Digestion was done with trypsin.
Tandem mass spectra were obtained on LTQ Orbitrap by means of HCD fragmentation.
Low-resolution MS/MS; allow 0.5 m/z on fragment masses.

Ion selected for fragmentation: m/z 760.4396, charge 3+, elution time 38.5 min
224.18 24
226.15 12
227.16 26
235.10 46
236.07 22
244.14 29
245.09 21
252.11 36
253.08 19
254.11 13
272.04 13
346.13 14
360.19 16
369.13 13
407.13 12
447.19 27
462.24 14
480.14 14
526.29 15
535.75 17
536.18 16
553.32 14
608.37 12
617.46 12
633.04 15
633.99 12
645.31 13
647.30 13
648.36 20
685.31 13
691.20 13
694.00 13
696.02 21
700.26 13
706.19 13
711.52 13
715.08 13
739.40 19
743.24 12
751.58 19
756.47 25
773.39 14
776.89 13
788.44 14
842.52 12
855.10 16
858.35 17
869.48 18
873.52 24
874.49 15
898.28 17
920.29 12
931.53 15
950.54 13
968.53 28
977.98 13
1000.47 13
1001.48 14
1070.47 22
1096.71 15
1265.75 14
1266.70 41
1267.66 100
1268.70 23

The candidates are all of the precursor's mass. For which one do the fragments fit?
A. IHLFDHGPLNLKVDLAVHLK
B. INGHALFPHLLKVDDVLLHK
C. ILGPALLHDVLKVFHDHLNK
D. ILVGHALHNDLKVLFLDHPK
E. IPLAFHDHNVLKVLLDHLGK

Choose D, ILVGHALHNDLKVLFLDHPK.

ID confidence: 0.99
Assigned peaks: y2 (244.14) | y8 (968.53) | b2 (227.16) | y6 (756.47) | b10 (1070.47) | y6-NH3 (739.40) | y7 (869.48) | b10++ (535.75) | y9 (1096.71) | y13++ (788.44) | y17++ (977.98) | y8-H2O or b17++ (950.54) | b13++ (706.19) | y2-H2O (226.15)